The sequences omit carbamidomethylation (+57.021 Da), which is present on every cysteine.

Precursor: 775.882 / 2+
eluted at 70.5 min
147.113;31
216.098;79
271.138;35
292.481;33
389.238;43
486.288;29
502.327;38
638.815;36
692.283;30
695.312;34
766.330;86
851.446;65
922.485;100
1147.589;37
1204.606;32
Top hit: AGSMGPQASFDLLEK, probability 0.99
PTMs: none; Chemical formula: C67H107N17O23S; Explained intensity: 60%; Cleavages seen: 8 of 14; From protein: Glucose-6-phosphate 1-dehydrogenase (zwf, O54537); Position in protein: 461-475; Organism: Streptococcus pneumoniae
What each peak is: y1 (147.113); b3 (216.098); y3 (389.238); y4 (502.327); y7 (851.446); y8 (922.485); y10 (1147.589); y11 (1204.606)

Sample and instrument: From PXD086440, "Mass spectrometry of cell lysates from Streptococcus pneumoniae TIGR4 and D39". Species in the dataset: Streptococcus pneumoniae TIGR4 and Streptococcus pneumoniae D39. Sample details: strain: TIGR4; genotype: wild type; material: cell lysate; extract: size-exclusion fractions 4-5, >10 kDa, SDS-PAGE band. Proteins were digested with trypsin. What were the spectra measured on? Q Exactive HF.